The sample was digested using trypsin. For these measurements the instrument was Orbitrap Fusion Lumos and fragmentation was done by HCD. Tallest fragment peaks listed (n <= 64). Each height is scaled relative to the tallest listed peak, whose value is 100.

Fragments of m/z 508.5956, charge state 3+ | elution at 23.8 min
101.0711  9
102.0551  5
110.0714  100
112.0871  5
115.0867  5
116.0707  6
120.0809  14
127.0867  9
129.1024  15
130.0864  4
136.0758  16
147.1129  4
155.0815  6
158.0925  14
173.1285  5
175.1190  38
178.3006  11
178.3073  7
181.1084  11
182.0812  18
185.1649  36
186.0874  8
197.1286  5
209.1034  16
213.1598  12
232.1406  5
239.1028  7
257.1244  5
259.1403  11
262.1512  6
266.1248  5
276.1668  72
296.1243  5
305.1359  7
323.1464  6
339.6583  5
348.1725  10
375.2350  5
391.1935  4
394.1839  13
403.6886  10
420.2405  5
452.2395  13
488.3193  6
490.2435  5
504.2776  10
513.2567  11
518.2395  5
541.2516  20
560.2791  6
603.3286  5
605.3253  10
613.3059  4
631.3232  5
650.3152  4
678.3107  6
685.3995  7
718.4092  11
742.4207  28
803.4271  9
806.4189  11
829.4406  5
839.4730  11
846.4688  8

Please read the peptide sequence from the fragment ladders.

Precursor m/z 508.5956 at 3+ works out to 1522.765 Da neutral mass.

Reading from the C-terminal end, the y series starts at water plus a proton (19.018):
y1 175.1190: +156.1012 = R
y2 276.1668: +101.0478 = T
y3 391.1935: +115.0267 = D
y5 605.3253: +214.1318 = perhaps L/I + T (order unknown)
y6 718.4092: +113.0839 = L/I
y7 846.4688: +128.0596 = Q
Spacing between the final y ion and MH+: 677.30 = a gap, not read here

b ladder from the N-terminus, baseline proton = 1.007:
b2 209.1034: +208.0961 = perhaps A + H (order unknown)
b3 323.1464: +114.0430 = N
b4 394.1839: +71.0375 = A
b5 541.2516: +147.0677 = F
b6 678.3107: +137.0591 = H

These steps get as far as {208.0961}NAFHQL{214.1318}DTR, leaving the gaps open. Mass does not tell L from I, so L stands for either.

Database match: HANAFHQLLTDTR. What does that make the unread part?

208.0961: HA, 208.096 by calculation
214.1318: LT, 214.132 by calculation
Its calculated mass is 1522.764 Da, and the precursor gives 1522.765.

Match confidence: 99%
Interpreted peaks: y_1 = 175.1190; y_2 = 276.1668; y_3 = 391.1935; y_5 = 605.3253; y_6 = 718.4092; y_7 = 846.4688; b_2 = 209.1034; b_3 = 323.1464; b_4 = 394.1839; b_5 = 541.2516; b_6 = 678.3107; b_6²⁺ = 339.6583; b_7²⁺ = 403.6886; y_1-NH3 = 158.0925; y_2-NH3 = 259.1403; y_7-NH3 = 829.4406; b_3-H2O = 305.1359; a_2 = 181.1084; a_5 = 513.2567; a_6 = 650.3152; int AN = 186.0874; int ANA = 257.1244; int HQ = 266.1248; immonium Q = 101.0711; immonium H = 110.0714; immonium R-NH3 = 112.0871; immonium F = 120.0809